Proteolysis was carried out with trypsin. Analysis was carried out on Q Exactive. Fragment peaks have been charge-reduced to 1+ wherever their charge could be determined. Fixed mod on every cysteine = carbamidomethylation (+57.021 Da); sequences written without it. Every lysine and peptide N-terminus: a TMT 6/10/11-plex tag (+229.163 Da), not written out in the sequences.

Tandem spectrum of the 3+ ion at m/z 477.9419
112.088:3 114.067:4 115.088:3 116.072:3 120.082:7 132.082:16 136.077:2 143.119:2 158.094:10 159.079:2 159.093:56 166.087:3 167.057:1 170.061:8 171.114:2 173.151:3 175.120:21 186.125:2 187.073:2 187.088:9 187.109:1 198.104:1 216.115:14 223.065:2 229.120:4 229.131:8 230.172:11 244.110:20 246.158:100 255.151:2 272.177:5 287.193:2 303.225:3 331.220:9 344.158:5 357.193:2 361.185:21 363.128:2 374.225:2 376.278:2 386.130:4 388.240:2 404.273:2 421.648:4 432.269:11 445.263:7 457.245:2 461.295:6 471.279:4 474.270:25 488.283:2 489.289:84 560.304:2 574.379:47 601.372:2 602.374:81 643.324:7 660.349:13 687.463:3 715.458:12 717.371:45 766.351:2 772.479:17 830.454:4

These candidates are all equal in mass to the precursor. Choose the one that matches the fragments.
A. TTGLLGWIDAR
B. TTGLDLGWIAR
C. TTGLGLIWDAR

A, that is, TTGLLGWIDAR. b and y ions that find a matching peak: 13 for A, 7 for B and 10 for C.

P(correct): 0.99
Assignments: 112.088 [imm(R-NH3)], 143.119 [int. GL-CO], 158.094 [y1-NH3], 159.079 [int. TG], 159.093 [imm(W)], 171.114 [int. GL], 175.120 [y1], 187.073 [int. DA], 216.115 [int. GW-CO], 229.120 [int. ID], 229.131 [y2-NH3], 230.172 [cleaved tag], 244.110 [int. GW], 246.158 [y2], 303.225 [a1], 331.220 [b1], 344.158 [y3-NH3], 357.193 [int. LGW], 361.185 [y3], 404.273 [a2], 432.269 [b2], 457.245 [y4-NH3], 461.295 [a3], 471.279 [b3-H2O], 474.270 [y4], 489.289 [b3], 574.379 [a4], 602.374 [b4], 643.324 [y5-NH3], 660.349 [y5], 687.463 [a5], 715.458 [b5], 717.371 [y6], 772.479 [b6], 830.454 [y7]